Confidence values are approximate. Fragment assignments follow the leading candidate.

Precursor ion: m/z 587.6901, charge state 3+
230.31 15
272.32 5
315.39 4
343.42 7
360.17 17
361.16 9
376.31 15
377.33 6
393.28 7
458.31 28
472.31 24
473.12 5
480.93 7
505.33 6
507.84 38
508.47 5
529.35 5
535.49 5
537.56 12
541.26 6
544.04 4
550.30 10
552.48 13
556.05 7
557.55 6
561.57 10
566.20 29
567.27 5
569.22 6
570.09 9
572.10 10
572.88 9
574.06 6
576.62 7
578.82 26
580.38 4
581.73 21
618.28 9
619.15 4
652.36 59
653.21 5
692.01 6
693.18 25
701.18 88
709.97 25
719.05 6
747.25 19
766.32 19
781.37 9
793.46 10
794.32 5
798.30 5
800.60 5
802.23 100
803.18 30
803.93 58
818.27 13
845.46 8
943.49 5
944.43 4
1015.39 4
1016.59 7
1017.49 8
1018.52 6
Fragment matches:
ion	m/z
y1 +K[TMT6plex]	376.31
y4++ +PLK[TMT6plex]	472.31
y5++ +A	507.84
y7++ +C[Carbamidomethyl]E	652.36
y8++ +D	709.97
b1 +[TMT6plex]-I	343.42
b3 +DC[Carbamidomethyl]	618.28
b4 +E	747.25
b5 +A	818.27
b8++ +PLK[TMT6plex]	693.18
b2 or b6++	458.31
prec-H2O+++	581.73
b3 isotope	619.15
Peptide: [TMT6plex]-IDC[Carbamidomethyl]EAPLK[TMT6plex]K[TMT6plex] - almost certain, 99%
Theoretical neutral mass: 1760.0475 Da | Bonds covered: 6 of 8 | Protein match: Zinc finger protein neuro-d4 (Dpf1, Q9QX66) | Residues: 99-107 | Neutral mass: 1760.048 Da

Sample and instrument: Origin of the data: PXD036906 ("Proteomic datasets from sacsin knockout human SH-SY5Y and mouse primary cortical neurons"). The sample was prepared from Mus musculus. Protease: trypsin. Note that fragmentation was by CID. Fragment tolerance: 0.5 m/z.